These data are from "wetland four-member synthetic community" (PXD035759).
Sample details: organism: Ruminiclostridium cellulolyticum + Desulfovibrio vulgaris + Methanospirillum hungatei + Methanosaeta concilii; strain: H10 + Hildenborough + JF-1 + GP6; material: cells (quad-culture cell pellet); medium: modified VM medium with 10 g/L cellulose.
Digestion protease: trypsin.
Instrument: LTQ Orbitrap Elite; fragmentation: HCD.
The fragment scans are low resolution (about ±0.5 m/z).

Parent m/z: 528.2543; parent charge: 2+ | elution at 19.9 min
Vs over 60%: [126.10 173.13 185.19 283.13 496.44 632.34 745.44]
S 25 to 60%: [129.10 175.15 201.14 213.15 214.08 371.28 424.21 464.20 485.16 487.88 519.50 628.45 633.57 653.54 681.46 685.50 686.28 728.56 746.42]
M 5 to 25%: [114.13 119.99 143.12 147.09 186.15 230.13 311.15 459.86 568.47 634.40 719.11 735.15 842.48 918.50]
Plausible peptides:
1. M(+15.99)YLM(+15.99)NPVR (99%)
Modified residues: oxidation on M1 and oxidation on M4; Molecular formula: C45H74N12O13S2; Calculated mass: 1054.4940 Da; Backbone bonds with an ion: 5 of 7; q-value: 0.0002; From protein: cellulase (Ccel_2017, B8I3M0); Precursor neutral mass: 1054.494 Da
Interpreted peaks: 175.15 -> y1 +R | 371.28 -> y3 +PV | 485.16 -> y4 +N | 632.34 -> y5 +M(+15.99) | 745.44 -> y6 +L | 311.15 -> b2 +M(+15.99)Y | 424.21 -> b3 +L | 119.99 -> a1 | 283.13 -> a2 | 519.50 -> parent-H2O++ | 746.42 -> y6 iso1